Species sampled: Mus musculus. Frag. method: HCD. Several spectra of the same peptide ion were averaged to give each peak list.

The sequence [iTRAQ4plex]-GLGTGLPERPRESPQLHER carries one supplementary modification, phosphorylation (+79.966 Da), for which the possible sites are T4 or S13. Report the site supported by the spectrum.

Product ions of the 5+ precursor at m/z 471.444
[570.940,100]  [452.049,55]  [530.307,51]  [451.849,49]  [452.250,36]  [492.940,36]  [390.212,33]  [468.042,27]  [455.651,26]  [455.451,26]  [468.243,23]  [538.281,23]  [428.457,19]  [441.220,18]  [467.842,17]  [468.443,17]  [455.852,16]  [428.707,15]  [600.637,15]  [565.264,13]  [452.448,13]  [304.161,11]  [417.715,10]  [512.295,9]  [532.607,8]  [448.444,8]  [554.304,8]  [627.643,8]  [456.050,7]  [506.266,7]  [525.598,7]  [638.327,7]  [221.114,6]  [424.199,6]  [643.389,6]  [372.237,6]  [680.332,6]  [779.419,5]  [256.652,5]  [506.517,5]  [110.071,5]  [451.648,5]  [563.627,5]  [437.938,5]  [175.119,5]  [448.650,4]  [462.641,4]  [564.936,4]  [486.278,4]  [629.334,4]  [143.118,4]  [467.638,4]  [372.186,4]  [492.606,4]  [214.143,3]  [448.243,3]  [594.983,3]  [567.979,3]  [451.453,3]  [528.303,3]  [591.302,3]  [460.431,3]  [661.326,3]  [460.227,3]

Result: site S13, [iTRAQ4plex]-GLGTGLPERPRES[Phospho]PQLHER. S13 accounts for b5 at 530.307, y13+++ at 570.940 and y15+++ at 627.643, which T4 cannot do.

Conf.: 99%
Assignments:
- imm H, 110.071
- y1, 175.119
- y3++, 221.114
- y2, 304.161
- b3, 372.237
- y6++, 390.212
- y3, 441.220
- prec-H3PO4^5, 451.849
- prec-H3PO4^5 iso1, 452.049
- prec-H3PO4^5 iso2, 452.250
- prec-H3PO4^5 iso3, 452.448
- prec-H2O^5, 467.842
- prec-NH3^5, 468.042
- prec-NH3^5 iso1, 468.243
- prec-NH3^5 iso2, 468.443
- b5-H2O, 512.295
- b13+++, 525.598
- b5, 530.307
- y4, 554.304
- y13+++, 570.940
- b15+++, 600.637
- y15+++, 627.643
- b16+++, 638.327
- b6, 643.389
- y16+++, 661.326
- y17+++, 680.332
- y6, 779.419